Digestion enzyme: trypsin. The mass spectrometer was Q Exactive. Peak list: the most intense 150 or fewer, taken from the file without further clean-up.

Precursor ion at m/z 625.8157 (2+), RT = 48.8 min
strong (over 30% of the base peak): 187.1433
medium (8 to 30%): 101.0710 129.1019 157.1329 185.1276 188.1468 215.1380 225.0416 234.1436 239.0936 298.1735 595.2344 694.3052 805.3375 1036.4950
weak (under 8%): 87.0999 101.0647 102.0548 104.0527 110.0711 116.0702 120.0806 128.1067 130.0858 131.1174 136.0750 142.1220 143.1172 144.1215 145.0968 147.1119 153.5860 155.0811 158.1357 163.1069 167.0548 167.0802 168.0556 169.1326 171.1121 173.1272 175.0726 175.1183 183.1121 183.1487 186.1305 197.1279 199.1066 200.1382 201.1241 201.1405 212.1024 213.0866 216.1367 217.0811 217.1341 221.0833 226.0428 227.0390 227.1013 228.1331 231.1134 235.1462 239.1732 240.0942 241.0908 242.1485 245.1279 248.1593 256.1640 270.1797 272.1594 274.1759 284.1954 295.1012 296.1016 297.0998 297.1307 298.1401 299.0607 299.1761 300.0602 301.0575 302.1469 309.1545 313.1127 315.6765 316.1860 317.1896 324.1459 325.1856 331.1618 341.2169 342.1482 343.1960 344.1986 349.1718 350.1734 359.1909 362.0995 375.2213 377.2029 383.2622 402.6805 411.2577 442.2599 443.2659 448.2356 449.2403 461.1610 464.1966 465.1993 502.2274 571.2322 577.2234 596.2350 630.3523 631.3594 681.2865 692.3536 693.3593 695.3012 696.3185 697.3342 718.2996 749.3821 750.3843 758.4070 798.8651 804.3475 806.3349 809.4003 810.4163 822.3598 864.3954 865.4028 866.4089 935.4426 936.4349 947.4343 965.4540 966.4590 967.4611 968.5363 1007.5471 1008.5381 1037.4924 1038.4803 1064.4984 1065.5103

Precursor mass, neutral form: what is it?
1249.617 Da [(m/z − 1.00728) × 2].

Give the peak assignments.
  147.1119 y1 +K
  234.1436 y2 +S
  349.1718 y3 +D
  464.1966 y4 +D
  595.2344 y5 +M
  694.3052 y6 +V
  822.3598 y7 +Q
  935.4426 y8 +L
  1036.4950 y9 +T
  215.1380 b2 +TI
  316.1860 b3 +T
  129.1019 y1-H2O
  130.0858 y1-NH3
  216.1367 y2-H2O
  331.1618 y3-H2O
  577.2234 y5-H2O
  804.3475 y7-H2O
  805.3375 y7-NH3
  402.6805 y7-H2O++
  197.1279 b2-H2O
  298.1735 b3-H2O
  411.2577 b4-H2O
  187.1433 a2
  200.1382 internal QV-CO
  228.1331 internal QV
  231.1134 internal VM
  242.1485 internal LQ
  325.1856 internal TLQ-H2O
  341.2169 internal LQV
  343.1960 internal TLQ
  362.0995 internal MDD
  101.0710 imm Q
  104.0527 imm M
  188.1468 a2 isotope
  235.1462 y2 isotope
  299.1761 b3-H2O isotope
  317.1896 b3 isotope
  344.1986 internal TLQ isotope
  350.1734 y3 isotope
  465.1993 y4 isotope
  596.2350 y5 isotope
  806.3349 y7-NH3 isotope
  1037.4924 y9 isotope

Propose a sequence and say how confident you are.
TITLQVMDDSK
Reliability: 99%

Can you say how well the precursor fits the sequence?
The theoretical m/z is 625.8185, which gives an error of -4.4 ppm.